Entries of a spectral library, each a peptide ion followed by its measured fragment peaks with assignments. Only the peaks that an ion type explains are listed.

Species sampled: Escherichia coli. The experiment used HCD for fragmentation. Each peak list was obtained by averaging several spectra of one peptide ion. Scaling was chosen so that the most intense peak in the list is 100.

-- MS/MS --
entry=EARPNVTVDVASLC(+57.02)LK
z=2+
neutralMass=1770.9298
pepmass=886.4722
# m/z	RelativeIntensity (%)	assignment
129.102	38	y1-H2O
130.086	30	y1-NH3
133.043	34	imm C(cam)
147.113	63	y1
260.197	67	y2
357.188	42	b3
420.227	100	y3
533.311	27	y4
620.345	37	y5
691.380	25	y6
790.448	37	y7
821.950	21	y15++
867.468	24	b8
877.466	23	p-H2O++
877.967	28	p-H2O++ 13C
982.495	94	b9
1081.562	29	b10
1152.600	41	b11
1221.622	28	b12-H2O
1239.631	35	b12
1324.722	28	a13
1352.717	51	b13
1512.747	32	b14
Chance of being right: 0.99

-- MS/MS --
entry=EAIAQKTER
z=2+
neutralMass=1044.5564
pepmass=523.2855
# m/z	RelativeIntensity (%)	assignment
84.081	9	imm K-NH3
86.097	100	imm L/I
173.092	36	a2
175.118	38	y1
183.076	30	b2-H2O
200.103	13	AQ internal
201.087	81	b2
296.160	28	b3-H2O
314.170	18	b3
366.703	18	y6++
367.199	16	b4-H2O
405.208	31	y3
423.245	20	y7++
514.278	34	p-H2O++
533.303	46	y4
661.361	43	y5
732.398	76	y6
845.479	15	y7
Chance of being right: 0.99

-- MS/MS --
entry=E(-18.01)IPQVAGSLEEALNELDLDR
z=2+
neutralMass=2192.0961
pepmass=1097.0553
# m/z	RelativeIntensity (%)	assignment
101.071	4	imm Q
158.093	5	y1-NH3
175.119	52	y1
198.124	14	PQ-CO internal
201.124	5	SL internal
226.119	100	PQ internal
244.093	8	NE internal
290.147	7	y2
322.177	7	b3
325.187	34	PQV internal
339.203	9	IPQ internal
396.225	14	PQVA internal
403.230	32	y3
450.236	17	b4
518.258	9	y4
521.310	7	a5
549.304	13	b5
631.343	10	y5
760.386	6	y6
874.429	12	y7
987.515	9	y8
1058.550	14	y9
1187.596	12	y10
1316.638	15	y11
1429.726	9	y12
1516.760	9	y13
1573.771	27	y14
1644.808	27	y15
1743.894	8	y16
Chance of being right: 0.99

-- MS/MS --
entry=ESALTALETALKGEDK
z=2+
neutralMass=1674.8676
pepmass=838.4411
# m/z	RelativeIntensity (%)	assignment
129.102	68	y1-H2O
147.113	59	y1
244.130	70	y2-H2O
270.109	60	b3-H2O
288.119	81	b3
448.203	44	y4
576.298	44	y5
638.349	51	y12++
861.466	55	y8
990.510	75	y9
1103.600	80	y10
1174.629	85	y11
1275.682	100	y12
Chance of being right: 0.99

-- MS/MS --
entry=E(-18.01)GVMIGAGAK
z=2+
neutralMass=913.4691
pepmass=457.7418
# m/z	RelativeIntensity (%)	assignment
129.100	40	y1-H2O
130.085	9	y1-NH3
147.111	21	y1
201.121	17	y2-NH3
240.132	16	a3
257.121	7	GAGA internal
268.128	11	b3
275.168	14	y3
399.165	17	b4
403.226	100	y5
516.308	37	y6
Chance of being right: 0.99